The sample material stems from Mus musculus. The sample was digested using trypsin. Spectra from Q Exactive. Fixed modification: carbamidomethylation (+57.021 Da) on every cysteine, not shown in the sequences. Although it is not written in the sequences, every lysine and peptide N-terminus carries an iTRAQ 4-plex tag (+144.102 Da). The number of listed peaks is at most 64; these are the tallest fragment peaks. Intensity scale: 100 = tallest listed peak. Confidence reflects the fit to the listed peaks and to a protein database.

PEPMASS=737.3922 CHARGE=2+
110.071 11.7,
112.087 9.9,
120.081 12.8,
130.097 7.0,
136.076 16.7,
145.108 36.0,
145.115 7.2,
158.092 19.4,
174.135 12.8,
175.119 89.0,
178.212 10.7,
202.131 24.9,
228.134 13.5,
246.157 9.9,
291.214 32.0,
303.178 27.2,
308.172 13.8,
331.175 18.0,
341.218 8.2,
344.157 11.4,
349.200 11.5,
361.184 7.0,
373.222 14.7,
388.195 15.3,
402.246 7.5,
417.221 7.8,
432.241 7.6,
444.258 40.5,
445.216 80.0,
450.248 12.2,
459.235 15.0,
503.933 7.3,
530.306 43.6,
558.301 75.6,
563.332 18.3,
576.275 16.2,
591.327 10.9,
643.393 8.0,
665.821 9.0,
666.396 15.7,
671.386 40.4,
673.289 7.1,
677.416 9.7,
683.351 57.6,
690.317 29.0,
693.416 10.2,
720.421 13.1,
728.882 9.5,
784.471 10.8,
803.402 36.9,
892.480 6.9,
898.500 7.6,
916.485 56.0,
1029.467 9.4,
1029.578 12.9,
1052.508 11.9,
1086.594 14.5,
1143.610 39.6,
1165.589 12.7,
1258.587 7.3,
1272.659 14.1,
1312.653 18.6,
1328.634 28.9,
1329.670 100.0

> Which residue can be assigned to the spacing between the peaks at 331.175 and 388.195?
Observed difference: 57.020. Matching residue: glycine (G). Residue mass: 57.021.

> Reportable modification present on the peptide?
No modifications to list.

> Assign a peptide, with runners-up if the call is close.
GEGGILINSQGER, probability 99%

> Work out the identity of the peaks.
175.119: y1; 445.216: b4; 558.301: b5; 916.485: y8; 530.306: a5; 671.386: b6; 1143.610: y11; 803.402: y7; 145.108: whole tag; 690.317: y6; 303.178: a2; 202.131: b1; 158.092: y1-NH3; 331.175: b2; 576.275: y5; 388.195: b3; 1086.594: y10; 1272.659: y12; 228.134: int(IN); 1029.578: y9; 174.135: a1; 344.157: y3-NH3; 784.471: b7; 112.087: immonium R-NH3; 728.882: precursor-NH3++; 341.218: int(LIN); 643.393: a6; 417.221: a4; 673.289: y6-NH3; 361.184: y3

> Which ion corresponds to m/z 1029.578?
m/z 1029.578: y9, the last 9 residues (ILINSQGER), charge 1+.